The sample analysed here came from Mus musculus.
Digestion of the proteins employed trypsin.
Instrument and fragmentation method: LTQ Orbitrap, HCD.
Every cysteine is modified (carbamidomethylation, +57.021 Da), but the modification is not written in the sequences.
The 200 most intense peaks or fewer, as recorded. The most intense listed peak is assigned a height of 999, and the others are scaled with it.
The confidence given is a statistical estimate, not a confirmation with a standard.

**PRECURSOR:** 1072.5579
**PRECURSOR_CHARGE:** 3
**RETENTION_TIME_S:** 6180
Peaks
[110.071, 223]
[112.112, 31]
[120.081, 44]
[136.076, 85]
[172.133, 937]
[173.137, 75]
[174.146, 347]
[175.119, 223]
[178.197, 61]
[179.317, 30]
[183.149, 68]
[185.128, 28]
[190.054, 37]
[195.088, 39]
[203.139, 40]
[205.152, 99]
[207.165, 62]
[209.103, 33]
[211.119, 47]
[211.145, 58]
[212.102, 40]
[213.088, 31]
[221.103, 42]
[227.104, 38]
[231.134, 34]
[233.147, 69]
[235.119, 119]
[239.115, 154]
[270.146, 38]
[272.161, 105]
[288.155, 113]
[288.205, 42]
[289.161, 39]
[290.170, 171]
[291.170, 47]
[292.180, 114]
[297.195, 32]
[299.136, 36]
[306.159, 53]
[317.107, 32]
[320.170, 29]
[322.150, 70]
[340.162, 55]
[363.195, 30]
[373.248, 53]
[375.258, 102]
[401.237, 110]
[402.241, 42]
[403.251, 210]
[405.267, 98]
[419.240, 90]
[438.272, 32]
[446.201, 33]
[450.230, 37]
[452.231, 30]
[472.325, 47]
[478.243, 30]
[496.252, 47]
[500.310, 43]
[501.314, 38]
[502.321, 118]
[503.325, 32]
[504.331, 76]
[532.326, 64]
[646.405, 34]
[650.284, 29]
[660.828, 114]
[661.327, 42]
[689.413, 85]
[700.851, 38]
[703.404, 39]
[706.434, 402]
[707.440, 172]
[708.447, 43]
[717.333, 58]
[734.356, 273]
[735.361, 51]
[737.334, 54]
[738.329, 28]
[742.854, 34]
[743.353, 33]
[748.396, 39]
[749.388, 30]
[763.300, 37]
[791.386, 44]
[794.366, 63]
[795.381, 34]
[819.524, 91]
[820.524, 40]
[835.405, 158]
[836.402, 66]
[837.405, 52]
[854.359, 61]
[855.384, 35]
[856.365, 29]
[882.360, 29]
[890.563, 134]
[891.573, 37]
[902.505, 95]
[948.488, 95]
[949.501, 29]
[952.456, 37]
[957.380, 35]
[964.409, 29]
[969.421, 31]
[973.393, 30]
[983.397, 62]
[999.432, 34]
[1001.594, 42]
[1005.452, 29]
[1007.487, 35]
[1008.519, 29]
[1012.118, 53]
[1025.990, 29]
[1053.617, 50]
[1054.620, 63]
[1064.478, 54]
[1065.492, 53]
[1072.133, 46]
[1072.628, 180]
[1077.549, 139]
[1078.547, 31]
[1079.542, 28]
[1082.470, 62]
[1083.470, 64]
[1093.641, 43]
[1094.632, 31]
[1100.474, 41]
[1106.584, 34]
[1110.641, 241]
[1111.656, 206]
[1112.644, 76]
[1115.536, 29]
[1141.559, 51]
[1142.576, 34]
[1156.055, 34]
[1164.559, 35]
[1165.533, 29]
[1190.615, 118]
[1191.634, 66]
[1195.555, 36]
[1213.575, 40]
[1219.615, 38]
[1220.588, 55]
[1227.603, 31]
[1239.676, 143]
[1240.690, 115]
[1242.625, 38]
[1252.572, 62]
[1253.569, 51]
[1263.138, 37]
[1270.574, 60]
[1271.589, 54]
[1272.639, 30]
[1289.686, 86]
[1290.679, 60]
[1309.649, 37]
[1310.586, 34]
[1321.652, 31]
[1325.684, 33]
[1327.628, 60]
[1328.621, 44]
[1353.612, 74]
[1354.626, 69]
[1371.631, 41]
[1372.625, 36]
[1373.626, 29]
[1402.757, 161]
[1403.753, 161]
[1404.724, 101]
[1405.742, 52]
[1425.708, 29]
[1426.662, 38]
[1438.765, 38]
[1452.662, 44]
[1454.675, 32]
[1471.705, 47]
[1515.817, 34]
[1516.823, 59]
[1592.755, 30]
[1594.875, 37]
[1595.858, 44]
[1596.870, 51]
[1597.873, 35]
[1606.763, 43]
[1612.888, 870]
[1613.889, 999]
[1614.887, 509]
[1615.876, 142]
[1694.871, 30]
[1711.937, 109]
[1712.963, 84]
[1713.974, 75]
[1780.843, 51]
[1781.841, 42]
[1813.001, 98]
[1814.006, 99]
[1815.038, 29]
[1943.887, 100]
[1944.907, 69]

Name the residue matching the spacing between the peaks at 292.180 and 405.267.
Taking the difference yields 113.087, in agreement with leucine or isoleucine (L/I), residue mass 113.084.

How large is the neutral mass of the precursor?
3214.652 Da [(m/z − 1.00728) × 3].

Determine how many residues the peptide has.
It contains 30 residues.

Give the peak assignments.
175.12  y1 +R
288.21  y2 +L
472.33  y4 +AI
706.43  y6 +PH
819.52  y7 +L
890.56  y8 +A
1053.62  y9 +Y
1110.64  y10 +G
1239.68  y11 +E
1402.76  y12 +Y
1515.82  y13 +I
1612.89  y14 +P
1711.94  y15 +V
1813.00  y16 +T
292.18  b3 +(me2+4)-TTG
405.27  b4 +I
504.33  b5 +V
689.41  y6-NH3
1594.88  y14-H2O
1595.86  y14-NH3
207.17  a2
272.16  internal-TGI
306.16  internal-PHA
317.11  internal-SGDG
322.15  internal-THT-H2O
340.16  internal-THT
419.24  internal-ALPH
532.33  internal-PHAIL
110.07  imm. H
136.08  imm. Y
707.44  y6 iso1
708.45  y6 iso2
820.52  y7 iso1
891.57  y8 iso1
1054.62  y9 iso1
1403.75  y12 iso1
1516.82  y13 iso1
1596.87  y14-NH3 iso1
1597.87  y14-NH3 iso2
1613.89  y14 iso1
1614.89  y14 iso2
1814.01  y16 iso1

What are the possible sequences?
(me2+4)-TTGIVMDSGDGVTHTVPIYEGYALPHAILR (90%)

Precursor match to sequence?
Expected m/z 1072.5618; deviation -3.6 ppm.

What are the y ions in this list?
y1, y2, y4, y6, y7, y8, y9, y10, y11, y12, y13, y14, y15 and y16.

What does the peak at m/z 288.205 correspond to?
You are looking at y2 at m/z 288.205, which corresponds to the last 2 residues (LR), charge 1+.